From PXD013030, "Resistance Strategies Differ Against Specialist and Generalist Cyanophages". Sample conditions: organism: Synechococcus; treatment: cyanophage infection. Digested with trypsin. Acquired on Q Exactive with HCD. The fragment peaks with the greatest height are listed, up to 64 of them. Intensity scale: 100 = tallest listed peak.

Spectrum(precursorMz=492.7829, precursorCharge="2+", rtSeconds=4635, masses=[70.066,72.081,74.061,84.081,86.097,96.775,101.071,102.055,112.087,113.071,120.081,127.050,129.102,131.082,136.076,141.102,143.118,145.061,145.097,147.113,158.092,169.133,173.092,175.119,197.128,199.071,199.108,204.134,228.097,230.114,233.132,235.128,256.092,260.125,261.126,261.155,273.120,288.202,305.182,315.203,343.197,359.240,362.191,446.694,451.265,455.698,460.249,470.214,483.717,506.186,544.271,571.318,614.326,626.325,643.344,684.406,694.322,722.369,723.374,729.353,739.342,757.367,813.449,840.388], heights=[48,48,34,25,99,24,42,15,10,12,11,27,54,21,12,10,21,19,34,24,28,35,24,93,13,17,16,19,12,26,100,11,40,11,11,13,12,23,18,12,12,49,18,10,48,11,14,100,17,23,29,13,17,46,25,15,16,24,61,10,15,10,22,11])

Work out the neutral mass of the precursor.
983.551 Da; that is (m/z − 1.00728) times 2.

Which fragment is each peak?
175.12: y1 +R
359.24: y3 +LA
571.32: y5 +PD
684.41: y6 +L
145.06: b1 +[Carbamidomethyl]-S
626.33: b5
158.09: y1-17
70.07: P immonium
86.10: L/I immonium
112.09: R-17 immonium

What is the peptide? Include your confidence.
[Carbamidomethyl]-SRLPDLAR, 85%; else none of these, 15%